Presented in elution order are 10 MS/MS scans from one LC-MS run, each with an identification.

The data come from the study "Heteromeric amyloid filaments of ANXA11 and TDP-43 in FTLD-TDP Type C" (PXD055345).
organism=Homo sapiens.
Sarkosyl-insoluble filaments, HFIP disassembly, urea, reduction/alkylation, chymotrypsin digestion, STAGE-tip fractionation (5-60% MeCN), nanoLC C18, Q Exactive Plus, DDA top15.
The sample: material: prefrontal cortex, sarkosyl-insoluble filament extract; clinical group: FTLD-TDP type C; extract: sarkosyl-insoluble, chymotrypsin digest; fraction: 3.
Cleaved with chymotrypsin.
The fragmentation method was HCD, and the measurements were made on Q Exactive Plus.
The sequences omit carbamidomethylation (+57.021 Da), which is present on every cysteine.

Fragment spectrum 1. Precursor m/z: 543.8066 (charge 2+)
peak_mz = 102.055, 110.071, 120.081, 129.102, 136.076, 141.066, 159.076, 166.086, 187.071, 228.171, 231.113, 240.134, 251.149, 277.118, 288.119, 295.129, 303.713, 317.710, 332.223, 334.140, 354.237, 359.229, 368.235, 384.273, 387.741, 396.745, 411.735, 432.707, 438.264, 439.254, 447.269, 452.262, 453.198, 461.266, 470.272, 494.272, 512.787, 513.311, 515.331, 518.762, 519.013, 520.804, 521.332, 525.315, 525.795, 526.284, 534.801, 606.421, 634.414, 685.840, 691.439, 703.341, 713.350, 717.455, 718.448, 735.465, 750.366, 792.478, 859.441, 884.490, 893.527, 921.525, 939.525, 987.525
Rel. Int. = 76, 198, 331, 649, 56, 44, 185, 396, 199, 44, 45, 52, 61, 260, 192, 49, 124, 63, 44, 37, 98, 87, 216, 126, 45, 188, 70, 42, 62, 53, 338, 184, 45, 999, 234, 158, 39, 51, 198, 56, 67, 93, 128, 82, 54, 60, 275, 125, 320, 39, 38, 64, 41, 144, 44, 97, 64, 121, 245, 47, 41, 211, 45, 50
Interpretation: VKRHLTGEF - confident, 99%
Explained intensity: 67%
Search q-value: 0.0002
Precursor neutral mass: 1085.599 Da
Annotation:
| m/z | ion |
|---|---|
| 166.086 | y1 |
| 295.129 | y2 |
| 453.198 | y4 |
| 703.341 | y6 |
| 859.441 | y7 |
| 494.272 | y8++ |
| 228.171 | b2 |
| 384.273 | b3 |
| 521.332 | b4 |
| 634.414 | b5 |
| 317.710 | b5++ |
| 735.465 | b6 |
| 368.235 | b6++ |
| 792.478 | b7 |
| 396.745 | b7++ |
| 921.525 | b8 |
| 461.266 | b8++ |
| 277.118 | y2-H2O |
| 334.140 | y3-H2O |
| 717.455 | b6-H2O |
| 359.229 | b6-H2O++ |
| 387.741 | b7-H2O++ |
| 452.262 | b8-H2O++ |
| 606.421 | a5 |
| 893.527 | a8 |
| 534.801 | parent-H2O++ |
| 141.066 | int(TG-H2O) |
| 159.076 | int(TG) |
| 187.071 | int(GE) |
| 251.149 | int(HL) |
| 288.119 | int(TGE) |
| 102.055 | imm. E |
| 110.071 | imm. H |
| 120.081 | imm. F |

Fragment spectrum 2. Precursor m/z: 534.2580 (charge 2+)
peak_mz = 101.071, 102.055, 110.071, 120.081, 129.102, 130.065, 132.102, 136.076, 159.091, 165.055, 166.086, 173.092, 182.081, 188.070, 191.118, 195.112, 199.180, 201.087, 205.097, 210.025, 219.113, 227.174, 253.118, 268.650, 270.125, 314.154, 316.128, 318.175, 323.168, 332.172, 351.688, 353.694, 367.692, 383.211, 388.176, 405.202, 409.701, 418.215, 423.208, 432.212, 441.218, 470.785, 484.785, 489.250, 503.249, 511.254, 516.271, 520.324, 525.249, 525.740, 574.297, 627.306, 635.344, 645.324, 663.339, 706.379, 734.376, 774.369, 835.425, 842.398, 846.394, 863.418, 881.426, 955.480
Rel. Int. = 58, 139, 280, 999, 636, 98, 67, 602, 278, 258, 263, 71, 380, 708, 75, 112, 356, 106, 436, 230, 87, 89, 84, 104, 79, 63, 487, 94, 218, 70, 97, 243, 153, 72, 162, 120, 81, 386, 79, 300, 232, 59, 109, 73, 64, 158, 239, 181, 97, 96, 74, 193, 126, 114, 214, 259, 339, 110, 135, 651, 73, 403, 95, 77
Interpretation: RACKFAEW - confident, 99%
Explained intensity: 40%
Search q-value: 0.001
Precursor neutral mass: 1066.501 Da
Annotation:
| m/z | ion |
|---|---|
| 205.097 | y1 |
| 388.176 | b3 |
| 516.271 | b4 |
| 663.339 | b5 |
| 332.172 | b5++ |
| 734.376 | b6 |
| 367.692 | b6++ |
| 863.418 | b7 |
| 432.212 | b7++ |
| 316.128 | y2-H2O |
| 645.324 | b5-H2O |
| 323.168 | b5-H2O++ |
| 846.394 | b7-NH3 |
| 423.208 | b7-H2O++ |
| 635.344 | a5 |
| 706.379 | a6 |
| 835.425 | a7 |
| 525.249 | parent-H2O++ |
| 525.740 | parent-NH3++ |
| 102.055 | imm. E |
| 120.081 | imm. F |
| 159.091 | imm. W |

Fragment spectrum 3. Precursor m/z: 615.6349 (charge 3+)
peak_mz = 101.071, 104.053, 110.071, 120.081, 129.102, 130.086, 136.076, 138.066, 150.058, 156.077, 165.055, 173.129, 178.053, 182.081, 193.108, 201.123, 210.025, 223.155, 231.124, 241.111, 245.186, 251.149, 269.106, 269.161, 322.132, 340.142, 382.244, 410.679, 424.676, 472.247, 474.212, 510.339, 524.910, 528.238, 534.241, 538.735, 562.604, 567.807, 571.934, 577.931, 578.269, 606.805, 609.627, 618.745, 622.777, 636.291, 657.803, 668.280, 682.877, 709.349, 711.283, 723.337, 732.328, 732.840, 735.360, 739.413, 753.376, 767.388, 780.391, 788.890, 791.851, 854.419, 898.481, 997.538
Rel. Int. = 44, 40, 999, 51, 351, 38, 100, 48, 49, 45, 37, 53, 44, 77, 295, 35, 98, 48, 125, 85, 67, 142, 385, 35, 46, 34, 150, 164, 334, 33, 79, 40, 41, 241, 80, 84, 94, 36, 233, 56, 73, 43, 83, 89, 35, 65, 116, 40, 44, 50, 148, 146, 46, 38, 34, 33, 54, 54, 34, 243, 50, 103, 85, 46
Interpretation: HMAAQGDHVECVKHLL - confident, 99%
Explained intensity: 54%
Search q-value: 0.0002
Precursor neutral mass: 1843.883 Da
Annotation:
| m/z | ion |
|---|---|
| 245.186 | y2 |
| 382.244 | y3 |
| 510.339 | y4 |
| 898.481 | y7 |
| 567.807 | y9++ |
| 753.376 | y13++ |
| 788.890 | y14++ |
| 854.419 | y15++ |
| 269.106 | b2 |
| 340.142 | b3 |
| 711.283 | b7 |
| 424.676 | b8++ |
| 474.212 | b9++ |
| 538.735 | b10++ |
| 618.745 | b11++ |
| 668.280 | b12++ |
| 732.328 | b13++ |
| 709.349 | y12-NH3++ |
| 780.391 | y14-NH3++ |
| 322.132 | b3-H2O |
| 791.851 | b14-H2O++ |
| 241.111 | a2 |
| 609.627 | parent-H2O+++ |
| 223.155 | int(HL-CO) |
| 251.149 | int(HL) |
| 101.071 | imm. Q |
| 104.053 | imm. M |
| 110.071 | imm. H |

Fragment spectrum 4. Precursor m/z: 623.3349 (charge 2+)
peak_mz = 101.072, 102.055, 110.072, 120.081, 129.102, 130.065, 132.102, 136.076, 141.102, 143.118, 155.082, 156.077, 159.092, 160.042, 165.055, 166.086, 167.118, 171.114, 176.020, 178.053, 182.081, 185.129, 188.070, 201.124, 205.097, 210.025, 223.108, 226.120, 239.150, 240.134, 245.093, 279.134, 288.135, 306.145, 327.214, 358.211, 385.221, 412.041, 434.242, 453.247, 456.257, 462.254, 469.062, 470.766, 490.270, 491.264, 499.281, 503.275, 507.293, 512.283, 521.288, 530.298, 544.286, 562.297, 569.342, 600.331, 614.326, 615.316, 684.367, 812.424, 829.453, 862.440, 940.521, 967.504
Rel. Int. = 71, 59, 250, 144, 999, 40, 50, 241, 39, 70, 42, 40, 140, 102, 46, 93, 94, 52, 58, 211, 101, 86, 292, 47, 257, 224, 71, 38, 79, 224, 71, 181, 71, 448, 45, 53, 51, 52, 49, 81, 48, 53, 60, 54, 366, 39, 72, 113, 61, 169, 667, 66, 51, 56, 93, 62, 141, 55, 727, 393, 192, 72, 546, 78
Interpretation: GIRELDQKTW - confident, 99%
Explained intensity: 45%
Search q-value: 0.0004
Precursor neutral mass: 1244.655 Da
Annotation:
| m/z | ion |
|---|---|
| 205.097 | y1 |
| 306.145 | y2 |
| 434.242 | y3 |
| 562.297 | y4 |
| 171.114 | b2 |
| 327.214 | b3 |
| 456.257 | b4 |
| 569.342 | b5 |
| 684.367 | b6 |
| 812.424 | b7 |
| 940.521 | b8 |
| 470.766 | b8++ |
| 521.288 | b9++ |
| 288.135 | y2-H2O |
| 544.286 | y4-H2O |
| 462.254 | b8-NH3++ |
| 512.283 | b9-H2O++ |
| 143.118 | a2 |
| 614.326 | parent-H2O++ |
| 358.211 | int(QKT) |
| 101.072 | imm. Q |
| 102.055 | imm. E |
| 159.092 | imm. W |

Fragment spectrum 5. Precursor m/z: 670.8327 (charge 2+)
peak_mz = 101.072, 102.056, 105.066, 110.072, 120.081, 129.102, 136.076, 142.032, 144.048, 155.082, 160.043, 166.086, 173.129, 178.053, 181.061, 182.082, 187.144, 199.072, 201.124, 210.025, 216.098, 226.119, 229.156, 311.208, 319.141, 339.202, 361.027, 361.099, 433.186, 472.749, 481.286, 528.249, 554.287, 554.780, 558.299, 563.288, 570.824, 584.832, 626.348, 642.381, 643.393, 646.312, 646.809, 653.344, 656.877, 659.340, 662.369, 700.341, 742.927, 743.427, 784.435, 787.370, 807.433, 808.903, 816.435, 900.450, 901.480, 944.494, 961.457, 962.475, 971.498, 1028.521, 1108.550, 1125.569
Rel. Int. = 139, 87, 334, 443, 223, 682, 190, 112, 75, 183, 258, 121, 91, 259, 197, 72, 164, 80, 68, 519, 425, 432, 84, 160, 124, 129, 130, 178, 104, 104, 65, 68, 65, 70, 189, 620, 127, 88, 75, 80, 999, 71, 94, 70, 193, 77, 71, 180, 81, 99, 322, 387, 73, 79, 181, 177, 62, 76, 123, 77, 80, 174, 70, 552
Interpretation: SQPGALSGPINHY - confident, 99%
Explained intensity: 38%
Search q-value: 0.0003
Precursor neutral mass: 1339.651 Da
Annotation:
| m/z | ion |
|---|---|
| 182.082 | y1 |
| 319.141 | y2 |
| 433.186 | y3 |
| 700.341 | y6 |
| 787.370 | y7 |
| 900.450 | y8 |
| 971.498 | y9 |
| 1028.521 | y10 |
| 1125.569 | y11 |
| 563.288 | y11++ |
| 216.098 | b2 |
| 554.287 | b6 |
| 1108.550 | y11-NH3 |
| 554.780 | y11-NH3++ |
| 199.072 | b2-NH3 |
| 226.119 | int(PGA) |
| 339.202 | int(PGAL) |
| 101.072 | imm. Q |
| 110.072 | imm. H |
| 136.076 | imm. Y |

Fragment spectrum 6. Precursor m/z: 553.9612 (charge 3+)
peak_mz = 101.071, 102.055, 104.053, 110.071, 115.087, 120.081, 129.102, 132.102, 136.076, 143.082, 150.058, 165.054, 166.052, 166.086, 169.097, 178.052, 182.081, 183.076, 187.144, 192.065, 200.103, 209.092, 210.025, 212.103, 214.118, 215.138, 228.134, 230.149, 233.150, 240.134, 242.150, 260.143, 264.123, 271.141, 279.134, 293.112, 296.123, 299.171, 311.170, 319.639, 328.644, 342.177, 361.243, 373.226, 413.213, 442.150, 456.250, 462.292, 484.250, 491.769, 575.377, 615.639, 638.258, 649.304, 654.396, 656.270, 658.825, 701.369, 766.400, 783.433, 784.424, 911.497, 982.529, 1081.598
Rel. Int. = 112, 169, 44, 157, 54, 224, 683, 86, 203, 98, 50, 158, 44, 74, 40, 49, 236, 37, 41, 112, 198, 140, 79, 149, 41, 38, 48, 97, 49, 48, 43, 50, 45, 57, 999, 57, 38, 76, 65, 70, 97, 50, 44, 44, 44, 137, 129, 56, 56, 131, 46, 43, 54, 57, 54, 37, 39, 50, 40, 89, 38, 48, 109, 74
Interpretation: AQVKQVEQAVQTAPY - confident, 99%
Explained intensity: 40%
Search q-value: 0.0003
Precursor neutral mass: 1658.862 Da
Annotation:
| m/z | ion |
|---|---|
| 182.081 | y1 |
| 279.134 | y2 |
| 200.103 | b2 |
| 299.171 | b3 |
| 654.396 | b6 |
| 783.433 | b7 |
| 911.497 | b8 |
| 456.250 | b8++ |
| 982.529 | b9 |
| 491.769 | b9++ |
| 1081.598 | b10 |
| 183.076 | b2-NH3 |
| 101.071 | imm. Q |
| 102.055 | imm. E |
| 136.076 | imm. Y |

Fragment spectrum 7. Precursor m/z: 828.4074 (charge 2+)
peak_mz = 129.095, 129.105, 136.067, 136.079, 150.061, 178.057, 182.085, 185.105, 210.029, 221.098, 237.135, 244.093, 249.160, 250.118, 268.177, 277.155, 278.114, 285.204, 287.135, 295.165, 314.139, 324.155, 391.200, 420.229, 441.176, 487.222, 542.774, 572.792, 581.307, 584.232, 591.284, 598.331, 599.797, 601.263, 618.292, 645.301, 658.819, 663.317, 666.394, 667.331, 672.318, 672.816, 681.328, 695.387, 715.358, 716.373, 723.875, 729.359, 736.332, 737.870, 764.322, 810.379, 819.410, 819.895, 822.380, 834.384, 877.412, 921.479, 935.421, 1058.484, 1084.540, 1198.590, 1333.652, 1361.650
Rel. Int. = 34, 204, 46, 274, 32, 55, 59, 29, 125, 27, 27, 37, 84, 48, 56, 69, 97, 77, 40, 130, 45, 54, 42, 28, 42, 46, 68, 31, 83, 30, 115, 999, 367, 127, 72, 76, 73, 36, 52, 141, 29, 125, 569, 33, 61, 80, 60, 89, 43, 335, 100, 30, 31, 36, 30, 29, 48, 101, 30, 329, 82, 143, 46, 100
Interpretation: KRPTDPPEYNYLY - confident, 99%
Explained intensity: 69%
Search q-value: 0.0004
Precursor neutral mass: 1654.800 Da
Annotation:
| m/z | ion |
|---|---|
| 295.165 | y2 |
| 1058.484 | y8 |
| 285.204 | b2 |
| 598.331 | b5 |
| 695.387 | b6 |
| 921.479 | b8 |
| 1084.540 | b9 |
| 542.774 | b9++ |
| 1198.590 | b10 |
| 599.797 | b10++ |
| 1361.650 | b11 |
| 681.328 | b11++ |
| 737.870 | b12++ |
| 277.155 | y2-H2O |
| 268.177 | b2-NH3 |
| 581.307 | b5-NH3 |
| 591.284 | b10-NH3++ |
| 672.318 | b11-H2O++ |
| 672.816 | b11-NH3++ |
| 729.359 | b12-NH3++ |
| 1333.652 | a11 |
| 819.410 | parent-H2O++ |
| 819.895 | parent-NH3++ |
| 250.118 | int(YN-CO) |
| 278.114 | int(YN) |
| 324.155 | int(PPE) |
| 391.200 | int(NYL) |
| 441.176 | int(YNY) |
| 487.222 | int(PPEY) |
| 601.263 | int(PPEYN) |
| 764.322 | int(PPEYNY) |

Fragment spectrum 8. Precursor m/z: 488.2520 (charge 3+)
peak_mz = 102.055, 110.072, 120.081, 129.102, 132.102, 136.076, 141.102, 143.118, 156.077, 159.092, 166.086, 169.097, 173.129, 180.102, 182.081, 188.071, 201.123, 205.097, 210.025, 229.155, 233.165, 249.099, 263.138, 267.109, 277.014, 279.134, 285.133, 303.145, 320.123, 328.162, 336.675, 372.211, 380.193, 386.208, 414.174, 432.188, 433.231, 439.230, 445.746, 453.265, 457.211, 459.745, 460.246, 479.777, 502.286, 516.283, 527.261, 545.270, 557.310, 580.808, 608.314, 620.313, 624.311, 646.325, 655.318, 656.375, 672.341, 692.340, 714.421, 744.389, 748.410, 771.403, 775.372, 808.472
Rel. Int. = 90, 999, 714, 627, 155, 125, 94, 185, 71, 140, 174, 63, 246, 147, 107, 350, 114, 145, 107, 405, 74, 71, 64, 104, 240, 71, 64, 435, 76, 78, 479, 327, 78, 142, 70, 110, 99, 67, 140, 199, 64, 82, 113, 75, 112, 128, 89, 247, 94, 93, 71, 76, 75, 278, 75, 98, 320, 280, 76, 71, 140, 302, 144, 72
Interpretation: SKRQGDVFLEHF - confident, 99%
Explained intensity: 49%
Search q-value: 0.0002
Precursor neutral mass: 1461.734 Da
Annotation:
| m/z | ion |
|---|---|
| 166.086 | y1 |
| 303.145 | y2 |
| 432.188 | y3 |
| 545.270 | y4 |
| 692.340 | y5 |
| 624.311 | y10++ |
| 557.310 | b5 |
| 672.341 | b6 |
| 336.675 | b6++ |
| 771.403 | b7 |
| 386.208 | b7++ |
| 459.745 | b8++ |
| 516.283 | b9++ |
| 580.808 | b10++ |
| 285.133 | y2-H2O |
| 414.174 | y3-H2O |
| 527.261 | y4-H2O |
| 655.318 | b6-NH3 |
| 328.162 | b6-NH3++ |
| 249.099 | int(EH-H2O) |
| 267.109 | int(EH) |
| 380.193 | int(LEH) |
| 457.211 | int(RQGD) |
| 102.055 | imm. E |
| 110.072 | imm. H |
| 120.081 | imm. F |

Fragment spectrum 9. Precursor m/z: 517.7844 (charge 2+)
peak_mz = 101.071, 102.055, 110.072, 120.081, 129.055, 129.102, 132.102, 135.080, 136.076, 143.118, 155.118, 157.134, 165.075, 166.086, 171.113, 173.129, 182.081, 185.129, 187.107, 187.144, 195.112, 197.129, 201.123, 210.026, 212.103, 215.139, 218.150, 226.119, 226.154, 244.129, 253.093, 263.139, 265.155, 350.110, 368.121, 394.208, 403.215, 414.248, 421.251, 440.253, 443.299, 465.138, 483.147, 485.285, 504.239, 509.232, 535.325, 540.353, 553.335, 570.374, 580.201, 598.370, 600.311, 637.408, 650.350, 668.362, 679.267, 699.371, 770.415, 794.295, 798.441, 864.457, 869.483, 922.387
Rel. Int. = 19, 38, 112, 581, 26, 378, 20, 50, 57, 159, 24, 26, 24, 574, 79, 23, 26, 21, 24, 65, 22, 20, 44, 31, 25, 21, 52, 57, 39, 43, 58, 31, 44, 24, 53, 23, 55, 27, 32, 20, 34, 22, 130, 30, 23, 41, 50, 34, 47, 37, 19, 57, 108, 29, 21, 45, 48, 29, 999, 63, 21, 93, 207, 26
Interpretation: AVSRAIGDVF - confident, 99%
Explained intensity: 56%
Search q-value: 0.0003
Precursor neutral mass: 1033.554 Da
Annotation:
| m/z | ion |
|---|---|
| 166.086 | y1 |
| 265.155 | y2 |
| 864.457 | y8 |
| 171.113 | b2 |
| 414.248 | b4 |
| 485.285 | b5 |
| 598.370 | b6 |
| 770.415 | b8 |
| 869.483 | b9 |
| 143.118 | a2 |
| 570.374 | a6 |
| 157.134 | int(AI-CO) |
| 185.129 | int(AI) |
| 187.107 | int(VS) |
| 120.081 | imm. F |

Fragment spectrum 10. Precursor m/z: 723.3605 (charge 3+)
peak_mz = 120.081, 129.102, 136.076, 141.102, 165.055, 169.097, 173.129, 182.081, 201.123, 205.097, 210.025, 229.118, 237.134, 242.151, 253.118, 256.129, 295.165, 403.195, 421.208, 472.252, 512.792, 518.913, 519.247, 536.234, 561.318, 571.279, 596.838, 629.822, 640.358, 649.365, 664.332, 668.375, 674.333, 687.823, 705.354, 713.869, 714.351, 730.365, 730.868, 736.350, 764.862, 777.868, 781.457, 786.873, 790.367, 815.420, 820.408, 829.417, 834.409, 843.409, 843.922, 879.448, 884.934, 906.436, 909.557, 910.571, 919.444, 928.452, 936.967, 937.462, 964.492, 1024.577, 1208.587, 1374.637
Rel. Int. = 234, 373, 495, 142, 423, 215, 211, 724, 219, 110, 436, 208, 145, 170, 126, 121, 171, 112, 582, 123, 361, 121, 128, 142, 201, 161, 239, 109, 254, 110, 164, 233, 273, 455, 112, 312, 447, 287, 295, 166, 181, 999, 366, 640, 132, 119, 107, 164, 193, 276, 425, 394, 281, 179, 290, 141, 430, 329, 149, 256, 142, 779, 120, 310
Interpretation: LQQTQHLDSHGEPTITSLY - fairly confident, 90%
Explained intensity: 32%
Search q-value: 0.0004
Precursor neutral mass: 2167.060 Da
Annotation:
| m/z | ion |
|---|---|
| 182.081 | y1 |
| 295.165 | y2 |
| 242.151 | b2 |
| 964.492 | b8 |
| 1374.637 | b12 |
| 687.823 | b12++ |
| 736.350 | b13++ |
| 786.873 | b14++ |
| 843.409 | b15++ |
| 937.462 | b17++ |
| 777.868 | b14-H2O++ |
| 834.409 | b15-H2O++ |
| 884.934 | b16-H2O++ |
| 928.452 | b17-H2O++ |
| 136.076 | imm. Y |